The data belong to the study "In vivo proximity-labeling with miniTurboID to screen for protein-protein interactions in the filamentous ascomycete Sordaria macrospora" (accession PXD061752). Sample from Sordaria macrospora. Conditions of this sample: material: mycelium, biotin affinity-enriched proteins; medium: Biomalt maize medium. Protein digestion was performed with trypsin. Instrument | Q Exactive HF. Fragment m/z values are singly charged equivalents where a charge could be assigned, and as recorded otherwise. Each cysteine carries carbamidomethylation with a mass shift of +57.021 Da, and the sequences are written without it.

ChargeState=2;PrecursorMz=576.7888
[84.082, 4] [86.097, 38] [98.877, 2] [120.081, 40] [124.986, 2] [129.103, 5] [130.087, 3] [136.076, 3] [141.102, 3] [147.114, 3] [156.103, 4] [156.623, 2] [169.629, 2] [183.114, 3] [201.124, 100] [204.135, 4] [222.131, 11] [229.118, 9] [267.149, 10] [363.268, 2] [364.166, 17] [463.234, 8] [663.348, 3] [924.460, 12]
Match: DIGGFSLVCGK
ID confidence: 0.99
Chemical formula: C50H81N13O16S
Monoisotopic mass: 1151.5645 Da
Cleavages seen: 6 of 10
Protein: Uncharacterized protein (SMACR_00736, A0A8S9A4V8)
Residues: 134-144
Residues whose order the peaks leave open: D1-I2, G3-F5, S6-L7
Peak assignments: 147.114 is y1 | 204.135 is y2 | 364.166 is y3 | 463.234 is y4 | 663.348 is y6 | 924.460 is y9 | 229.118 is b2 | 129.103 is y1-H2O | 130.087 is y1-NH3 | 201.124 is a2 | 84.082 is K-NH3 immonium | 86.097 is L/I immonium | 120.081 is F immonium